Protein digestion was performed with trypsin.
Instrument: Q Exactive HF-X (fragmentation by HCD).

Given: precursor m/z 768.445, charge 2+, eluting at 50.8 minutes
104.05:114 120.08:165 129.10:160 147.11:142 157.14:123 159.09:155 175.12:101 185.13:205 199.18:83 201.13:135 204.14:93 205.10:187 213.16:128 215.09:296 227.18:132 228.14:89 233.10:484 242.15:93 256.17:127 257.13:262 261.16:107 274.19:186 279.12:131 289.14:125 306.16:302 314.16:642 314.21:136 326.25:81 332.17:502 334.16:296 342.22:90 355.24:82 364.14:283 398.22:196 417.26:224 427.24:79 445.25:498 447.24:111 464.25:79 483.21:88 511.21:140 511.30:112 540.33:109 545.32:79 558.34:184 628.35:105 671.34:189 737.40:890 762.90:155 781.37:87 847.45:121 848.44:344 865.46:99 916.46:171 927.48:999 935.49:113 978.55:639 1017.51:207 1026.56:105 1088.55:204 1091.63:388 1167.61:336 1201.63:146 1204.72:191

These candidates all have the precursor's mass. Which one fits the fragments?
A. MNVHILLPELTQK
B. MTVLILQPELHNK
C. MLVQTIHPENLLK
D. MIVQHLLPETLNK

Chosen: B (MTVLILQPELHNK).

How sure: very high, 99%
Annotation:
737.40,y6
314.16,b3-H2O
978.55,y8
332.17,b3
445.25,b4
233.10,b2
1091.63,y9
848.44,y7-NH3
215.09,b2-H2O
417.26,a4
398.22,y3
1204.72,y10
205.10,a2
558.34,b5
129.10,y1-H2O
147.11,y1
314.21,internal TVL
201.13,internal TV
227.18,internal LI
213.16,internal VL
847.45,y7-H2O
104.05,imm(M)
511.30,y4
540.33,b5-H2O
261.16,y2
865.46,y7
242.15,internal LQ
199.18,internal LI-CO
355.24,internal ILQ
326.25,internal VLI
427.24,b4-H2O
Likely interfering peptide: WFLATGSTPGQDVR [z=2] - y1 175.12, y2 274.19, b2 334.16, b3 447.24, y9 916.46, y10 1017.51, y11 1088.55, y12 1201.63